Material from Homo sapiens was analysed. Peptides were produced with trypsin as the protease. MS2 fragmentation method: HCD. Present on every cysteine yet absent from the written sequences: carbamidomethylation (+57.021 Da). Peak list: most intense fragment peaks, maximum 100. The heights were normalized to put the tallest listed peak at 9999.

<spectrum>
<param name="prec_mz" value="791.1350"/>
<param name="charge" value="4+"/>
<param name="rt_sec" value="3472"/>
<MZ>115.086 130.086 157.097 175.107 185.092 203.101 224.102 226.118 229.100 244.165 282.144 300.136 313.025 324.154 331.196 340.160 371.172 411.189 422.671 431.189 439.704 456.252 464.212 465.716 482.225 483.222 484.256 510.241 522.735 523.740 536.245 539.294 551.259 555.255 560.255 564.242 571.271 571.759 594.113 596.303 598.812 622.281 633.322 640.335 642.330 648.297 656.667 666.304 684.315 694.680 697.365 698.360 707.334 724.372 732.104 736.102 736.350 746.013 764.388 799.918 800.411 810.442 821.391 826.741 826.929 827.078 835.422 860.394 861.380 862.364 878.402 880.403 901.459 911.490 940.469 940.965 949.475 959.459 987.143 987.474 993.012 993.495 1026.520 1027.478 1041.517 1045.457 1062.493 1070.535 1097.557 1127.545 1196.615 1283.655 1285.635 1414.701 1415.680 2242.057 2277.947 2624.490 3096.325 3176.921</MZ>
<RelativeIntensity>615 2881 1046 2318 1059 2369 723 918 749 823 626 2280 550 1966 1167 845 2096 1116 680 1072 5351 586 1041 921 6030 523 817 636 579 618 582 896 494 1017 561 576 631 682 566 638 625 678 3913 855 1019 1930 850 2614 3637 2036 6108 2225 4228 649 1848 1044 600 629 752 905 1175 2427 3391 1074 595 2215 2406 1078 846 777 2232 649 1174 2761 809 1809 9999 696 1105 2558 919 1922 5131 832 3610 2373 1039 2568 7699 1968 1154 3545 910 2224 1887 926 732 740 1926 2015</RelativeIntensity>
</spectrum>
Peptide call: TTPPESAPQNGPSPMAALMSVADTLGTAHSPK
Probability correct: 99%
Elemental formula: C134H217N37O47S2
Error: -1.9 ppm
Share of listed intensity explained: 62%
Bonds covered: 19 of 31
Protein match: Probable E3 ubiquitin-protein ligase IRF2BPL (IRF2BPL, Q9H1B7)
Protein's organism: Homo sapiens
Observed mass: 3160.511 Da
Ion assignments: y1-NH3 at 130.086, y3-H2O++ at 157.097, a2 at 175.107, b2-H2O at 185.092, b2 at 203.101, y4-NH3++ at 226.118, internal PM at 229.100, y2 at 244.165, b3-H2O at 282.144, internal PMA at 300.136, internal PPE at 324.154, y3 at 331.196, internal PQN at 340.160, internal PMAA at 371.172, internal PPES at 411.189, y9++ at 456.252, internal PPESA at 482.225, internal PMAAL at 484.256, y5 at 539.294, internal PSPMAA at 555.255, y12++ at 598.812, y19+++ at 633.322, y6 at 640.335, y13++ at 642.330, b7-H2O at 666.304, b7 at 684.315, y21+++ at 694.680, y7 at 697.365, y15++ at 764.388, y16++ at 799.918, y8 at 810.442, y25+++ at 826.741, y17-NH3++ at 826.929, y25+++ M+1 at 827.078, y17++ at 835.422, y9 at 911.490, y19-H2O++ at 940.469, y19-NH3++ at 940.965, y19++ at 949.475, y30+++ at 987.143, y30+++ M+1 at 987.474, y10 at 1026.520, y21++ at 1041.517, b11-H2O at 1062.493, y11 at 1097.557, y12 at 1196.615, y13 at 1283.655, y14 at 1414.701